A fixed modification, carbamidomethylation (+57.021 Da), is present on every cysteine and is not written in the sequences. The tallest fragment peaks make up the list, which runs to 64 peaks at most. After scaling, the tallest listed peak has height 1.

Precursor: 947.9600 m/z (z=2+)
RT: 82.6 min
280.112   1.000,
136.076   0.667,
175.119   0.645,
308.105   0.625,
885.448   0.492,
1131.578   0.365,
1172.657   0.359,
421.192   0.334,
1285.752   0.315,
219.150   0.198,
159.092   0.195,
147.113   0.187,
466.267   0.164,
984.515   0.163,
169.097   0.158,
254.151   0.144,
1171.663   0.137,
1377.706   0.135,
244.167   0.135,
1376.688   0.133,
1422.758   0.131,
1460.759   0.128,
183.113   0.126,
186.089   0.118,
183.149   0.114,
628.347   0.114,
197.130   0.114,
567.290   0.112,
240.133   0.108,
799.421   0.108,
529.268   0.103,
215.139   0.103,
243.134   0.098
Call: CFIEDVFVGQYATFAK
Chance of being right: 90%
Other candidates: none close
Modified residues: only the fixed ones; Molecular formula: C89H127N19O25S; Bond coverage: 7 of 15; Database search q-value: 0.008; Stretches of unproven order: C1-F2, E4-V6, G9-A12, T13-A15
Annotation:
| m/z | ion |
|---|---|
| 136.076 | imm. Y |
| 147.113 | y(1) |
| 186.089 | internal-GQ |
| 215.139 | internal-IE-CO |
| 243.134 | internal-IE |
| 280.112 | a(2) |
| 308.105 | b(2) |
| 421.192 | b(3) |
| 466.267 | y(4) |
| 885.448 | y(8) |
| 984.515 | y(9) |
| 1131.578 | y(10) |

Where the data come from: The material is from Dreissena polymorpha. Digestion of the proteins employed trypsin. Instrument: Q Exactive.